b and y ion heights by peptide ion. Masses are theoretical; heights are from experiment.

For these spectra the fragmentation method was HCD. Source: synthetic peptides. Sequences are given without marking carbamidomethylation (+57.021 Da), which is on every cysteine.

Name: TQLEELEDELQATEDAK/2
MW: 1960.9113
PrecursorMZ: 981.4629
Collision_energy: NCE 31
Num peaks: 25
147.113 92 y1
218.150 119 y2
230.114 999 b2
333.177 126 y3
343.198 270 b3
462.219 108 y4
472.240 101 b4
563.267 206 y5
601.283 116 b5
634.304 280 y6
714.367 68 b6
762.363 90 y7
843.409 19 b7
875.447 133 y8
958.436 11 b8
1004.490 96 y9
1087.479 12 b9
1119.516 217 y10
1248.559 221 y11
1328.622 3 b11
1361.643 115 y12
1490.686 121 y13
1500.706 4 b13
1619.728 69 y14
1732.812 53 y15

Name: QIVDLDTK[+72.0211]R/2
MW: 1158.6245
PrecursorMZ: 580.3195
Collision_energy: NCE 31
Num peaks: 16
175.119 340 y1
242.150 378 b2
341.218 70 b3
352.701 44 y5 2+
375.235 83 y2
410.214 78 y6 2+
459.748 4 y7 2+
476.283 361 y3
516.290 80 y8 2+
569.329 10 b5
591.310 479 y4
704.394 437 y5
819.421 709 y6
918.489 999 y7
985.520 3 b8
1031.573 50 y8

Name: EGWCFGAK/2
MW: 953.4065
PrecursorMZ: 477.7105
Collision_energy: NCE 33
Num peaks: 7
147.113 277 y1
187.071 175 b2
275.171 122 y3
373.151 54 b3
422.240 153 y4
768.350 742 y6
825.371 999 y7